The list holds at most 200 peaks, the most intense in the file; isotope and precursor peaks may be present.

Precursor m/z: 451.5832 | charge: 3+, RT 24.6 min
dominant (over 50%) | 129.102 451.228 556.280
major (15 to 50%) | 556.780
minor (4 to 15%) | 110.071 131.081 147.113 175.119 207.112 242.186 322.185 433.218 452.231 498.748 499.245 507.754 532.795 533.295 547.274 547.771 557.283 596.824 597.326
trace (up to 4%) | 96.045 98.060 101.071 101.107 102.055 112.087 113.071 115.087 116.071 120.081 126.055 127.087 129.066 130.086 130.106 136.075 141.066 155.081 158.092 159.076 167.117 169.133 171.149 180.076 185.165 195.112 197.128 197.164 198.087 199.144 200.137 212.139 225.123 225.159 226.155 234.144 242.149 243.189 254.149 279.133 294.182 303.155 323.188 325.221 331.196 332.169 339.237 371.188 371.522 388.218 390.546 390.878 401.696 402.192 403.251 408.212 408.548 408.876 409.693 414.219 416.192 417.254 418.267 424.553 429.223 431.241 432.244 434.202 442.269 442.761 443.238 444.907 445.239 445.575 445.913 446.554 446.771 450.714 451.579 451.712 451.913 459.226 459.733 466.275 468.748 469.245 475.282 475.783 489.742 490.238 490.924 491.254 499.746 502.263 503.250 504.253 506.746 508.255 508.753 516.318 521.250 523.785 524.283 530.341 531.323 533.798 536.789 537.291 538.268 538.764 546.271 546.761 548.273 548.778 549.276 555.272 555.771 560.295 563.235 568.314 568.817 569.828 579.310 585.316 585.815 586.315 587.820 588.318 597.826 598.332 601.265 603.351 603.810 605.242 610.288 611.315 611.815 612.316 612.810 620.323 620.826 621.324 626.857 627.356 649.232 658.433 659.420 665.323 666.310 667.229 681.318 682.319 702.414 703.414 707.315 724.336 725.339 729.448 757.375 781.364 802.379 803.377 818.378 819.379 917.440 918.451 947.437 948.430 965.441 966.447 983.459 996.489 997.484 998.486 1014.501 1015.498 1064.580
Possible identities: {"LKPPVH(ox)YNGPSK": "favoured"}
Precursor neutral mass: 1351.728 Da
Identified fragments: 147.113 y(1), 234.144 y(2), 331.196 y(3), 388.218 y(4), 502.263 y(5), 665.323 y(6), 818.378 y(7), 409.693 y(7)++, 917.440 y(8), 459.226 y(8)++, 1014.501 y(9), 507.754 y(9)++, 556.280 y(10)++, 620.323 y(11)++, 242.186 b(2), 339.237 b(3), 560.295 b(10)++, 603.810 b(11)++, 129.102 y(1)-H2O, 130.086 y(1)-NH3, 371.188 y(4)-NH3, 996.489 y(9)-H2O, 498.748 y(9)-H2O++, 547.274 y(10)-H2O++, 611.315 y(11)-H2O++, 611.815 y(11)-NH3++, 225.159 b(2)-NH3, 451.579 precursor+++, 294.182 int. PPV, 416.192 int. VH(ox)Y, 724.336 int. PPVH(ox)YN, 101.107 immonium K, 110.071 immonium H, 136.075 immonium Y, 130.106 y(1)-H2O iso1, 243.189 b(2) iso1, 451.913 precursor+++ iso1, 508.255 y(9)++ iso1, 508.753 y(9)++ iso2, 547.771 y(10)-H2O++ iso1, 548.273 y(10)-H2O++ iso2, 548.778 y(10)-H2O++ iso3, 556.780 y(10)++ iso1, 557.283 y(10)++ iso2, 620.826 y(11)++ iso1, 621.324 y(11)++ iso2, 819.379 y(7) iso1, 918.451 y(8) iso1, 997.484 y(9)-H2O iso1, 998.486 y(9)-H2O iso2, 1015.498 y(9) iso1

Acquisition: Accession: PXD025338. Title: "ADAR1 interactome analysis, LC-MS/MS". The specimen is from Homo sapiens. Proteins were proteolysed with trypsin. Recorded with HCD fragmentation (instrument: Q Exactive).